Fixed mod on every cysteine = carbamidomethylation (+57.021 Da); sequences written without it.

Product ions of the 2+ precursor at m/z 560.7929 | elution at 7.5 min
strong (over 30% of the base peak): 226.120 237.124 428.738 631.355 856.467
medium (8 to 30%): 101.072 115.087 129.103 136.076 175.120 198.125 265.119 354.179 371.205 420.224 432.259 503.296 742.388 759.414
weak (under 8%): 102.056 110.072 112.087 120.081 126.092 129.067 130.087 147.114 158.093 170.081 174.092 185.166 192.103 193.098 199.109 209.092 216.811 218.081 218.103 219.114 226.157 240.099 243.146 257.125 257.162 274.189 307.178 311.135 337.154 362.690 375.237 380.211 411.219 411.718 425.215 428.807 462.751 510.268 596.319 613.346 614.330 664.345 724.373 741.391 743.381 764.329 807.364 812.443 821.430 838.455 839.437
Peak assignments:
175.120 → y1
274.189 → y2
375.237 → y3
432.259 → y4
503.296 → y5
631.355 → y6
759.414 → y7
380.211 → y7++
856.467 → y8
428.738 → y8++
510.268 → y9++
265.119 → b2
158.093 → y1-NH3
257.162 → y2-NH3
243.146 → y5-H2O++
613.346 → y6-H2O
614.330 → y6-NH3
307.178 → y6-H2O++
742.388 → y7-NH3
371.205 → y7-H2O++
838.455 → y8-H2O
839.437 → y8-NH3
420.224 → y8-NH3++
237.124 → a2
129.067 → internal-AG
198.125 → internal-PQ-CO
226.120 → internal-PQ
257.125 → internal-QQ
354.179 → internal-PQQ
425.215 → internal-PQQA
101.072 → Q immonium
112.087 → R-NH3 immonium
136.076 → Y immonium
743.381 → y7-NH3 iso1
Rank 1: TYPQQAGTVR [near certain]
PTMs: none | Monoisotopic mass: 1119.5673 Da | Intensity explained: 87% | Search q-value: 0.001 | Residues whose order the peaks leave open: none

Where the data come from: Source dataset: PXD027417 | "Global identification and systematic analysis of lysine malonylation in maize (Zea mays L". Biological source: Zea mays. Experimental condition: strain: Qingnong-11; material: young leaves; time: four-leaf stage; setting: greenhouse, 25 °C; extract: anti-malonyllysine antibody enrichment of tryptic peptides. For digestion, trypsin was used. Recorded with HCD fragmentation (instrument: Q Exactive Plus).